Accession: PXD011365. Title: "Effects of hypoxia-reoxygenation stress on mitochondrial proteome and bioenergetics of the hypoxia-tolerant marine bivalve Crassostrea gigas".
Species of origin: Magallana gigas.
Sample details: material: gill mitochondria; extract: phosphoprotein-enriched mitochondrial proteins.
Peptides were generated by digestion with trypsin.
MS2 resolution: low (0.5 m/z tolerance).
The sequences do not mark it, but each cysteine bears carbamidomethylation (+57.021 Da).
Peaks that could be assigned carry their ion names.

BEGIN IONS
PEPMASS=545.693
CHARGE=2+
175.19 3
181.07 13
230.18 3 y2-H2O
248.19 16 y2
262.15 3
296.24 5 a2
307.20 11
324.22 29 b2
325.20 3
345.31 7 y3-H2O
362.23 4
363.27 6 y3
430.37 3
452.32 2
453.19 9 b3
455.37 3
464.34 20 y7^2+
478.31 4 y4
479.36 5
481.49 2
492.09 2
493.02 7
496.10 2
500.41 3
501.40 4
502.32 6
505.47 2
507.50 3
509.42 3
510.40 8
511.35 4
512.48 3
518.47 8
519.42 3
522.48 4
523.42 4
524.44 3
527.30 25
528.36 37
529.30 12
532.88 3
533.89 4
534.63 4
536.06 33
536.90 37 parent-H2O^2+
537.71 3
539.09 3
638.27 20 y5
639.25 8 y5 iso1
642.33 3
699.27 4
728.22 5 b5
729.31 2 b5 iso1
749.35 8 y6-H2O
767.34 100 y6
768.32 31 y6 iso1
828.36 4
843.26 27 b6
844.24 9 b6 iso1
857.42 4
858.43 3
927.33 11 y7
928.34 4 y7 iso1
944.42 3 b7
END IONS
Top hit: YCECDDTK (prob. 0.99)
Modifications: only the fixed ones; Molecular formula: C42H63N11O19S2; Calculated mass: 1089.3743 Da; Explained intensity: 58%